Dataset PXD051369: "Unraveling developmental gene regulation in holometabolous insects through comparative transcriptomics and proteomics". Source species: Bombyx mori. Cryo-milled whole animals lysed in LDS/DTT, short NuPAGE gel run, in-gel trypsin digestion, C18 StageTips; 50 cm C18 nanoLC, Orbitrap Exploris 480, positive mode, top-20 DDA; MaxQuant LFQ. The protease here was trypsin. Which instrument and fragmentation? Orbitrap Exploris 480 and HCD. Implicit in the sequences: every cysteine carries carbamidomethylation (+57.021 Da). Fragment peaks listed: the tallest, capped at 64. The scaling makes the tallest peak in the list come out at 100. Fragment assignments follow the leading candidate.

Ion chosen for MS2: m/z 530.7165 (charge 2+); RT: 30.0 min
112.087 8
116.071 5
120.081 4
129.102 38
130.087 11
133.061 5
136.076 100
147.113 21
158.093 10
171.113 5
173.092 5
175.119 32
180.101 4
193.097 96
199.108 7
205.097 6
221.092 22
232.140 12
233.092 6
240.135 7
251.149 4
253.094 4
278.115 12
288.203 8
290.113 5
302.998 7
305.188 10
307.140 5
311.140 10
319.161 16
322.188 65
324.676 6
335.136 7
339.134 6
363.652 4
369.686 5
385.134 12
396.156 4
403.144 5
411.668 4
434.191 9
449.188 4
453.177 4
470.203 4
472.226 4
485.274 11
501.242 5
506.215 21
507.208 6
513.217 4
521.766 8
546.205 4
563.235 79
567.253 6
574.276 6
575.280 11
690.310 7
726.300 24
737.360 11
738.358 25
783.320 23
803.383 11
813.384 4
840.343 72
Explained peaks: 175.119 [y1+ +R], 232.140 [y2+ +G], 506.215 [y5+ +GGC], 563.235 [y6+ +G], 726.300 [y7+ +Y], 363.652 [y7++], 783.320 [y8+ +G], 840.343 [y9+ +G], 221.092 [b2+ +GY], 278.115 [b3+ +G], 335.136 [b4+ +G], 158.093 [y1-NH3+], 546.205 [y6-NH3+], 193.097 [a2+], 307.140 [a4+], 112.087 [immonium R-NH3], 136.076 [immonium Y]
Top hit: GYGGYGGGCGR
Match confidence: confident
Molecular formula: C43H61N15O15S; Calculated mass: 1059.4192 Da; Precursor mass error: -0.7 ppm; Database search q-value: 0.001; Peptide ends: one end was not made by the enzyme; Residues the ladder does not order: G1-Y2, G7-C9